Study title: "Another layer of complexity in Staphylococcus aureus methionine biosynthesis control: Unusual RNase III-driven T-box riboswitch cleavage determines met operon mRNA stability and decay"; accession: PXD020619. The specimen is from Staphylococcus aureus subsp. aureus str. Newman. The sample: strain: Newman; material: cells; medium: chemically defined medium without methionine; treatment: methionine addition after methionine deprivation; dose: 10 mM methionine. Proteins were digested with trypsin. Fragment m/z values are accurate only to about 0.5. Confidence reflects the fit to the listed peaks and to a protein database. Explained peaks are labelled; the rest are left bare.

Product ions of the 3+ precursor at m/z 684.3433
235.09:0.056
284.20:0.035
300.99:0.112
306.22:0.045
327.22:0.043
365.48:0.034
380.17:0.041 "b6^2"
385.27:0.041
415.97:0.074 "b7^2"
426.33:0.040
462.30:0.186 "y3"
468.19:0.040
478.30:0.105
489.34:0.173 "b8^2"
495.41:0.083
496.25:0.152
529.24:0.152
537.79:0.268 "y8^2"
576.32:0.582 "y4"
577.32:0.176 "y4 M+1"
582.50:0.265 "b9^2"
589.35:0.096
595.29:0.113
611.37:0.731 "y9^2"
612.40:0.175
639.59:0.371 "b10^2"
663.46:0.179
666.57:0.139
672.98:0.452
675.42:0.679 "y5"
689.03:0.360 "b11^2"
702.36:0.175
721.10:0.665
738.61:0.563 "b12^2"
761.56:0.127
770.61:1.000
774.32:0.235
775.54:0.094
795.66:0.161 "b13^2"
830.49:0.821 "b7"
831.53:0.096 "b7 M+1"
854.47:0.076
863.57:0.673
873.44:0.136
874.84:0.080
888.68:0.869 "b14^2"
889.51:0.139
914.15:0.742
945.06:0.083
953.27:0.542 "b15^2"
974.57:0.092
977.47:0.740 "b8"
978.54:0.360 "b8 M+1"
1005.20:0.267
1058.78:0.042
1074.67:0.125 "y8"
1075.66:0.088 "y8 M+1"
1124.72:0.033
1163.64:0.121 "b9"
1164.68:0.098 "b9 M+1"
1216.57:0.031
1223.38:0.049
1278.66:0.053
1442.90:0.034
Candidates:
#1 RPDYINAFWNVVNWEK (99%)
PTMs: none
Chemical formula: C97H135N25O25
Precursor error: +1.0 ppm
Explained intensity: 55%
Bond coverage: 10 of 15
Protein match: superoxide dismutase (sodA_2, A0A9P2YVB5)
Protein positions: 93-108
Taxon: Staphylococcus aureus
Observed mass: 2050.008 Da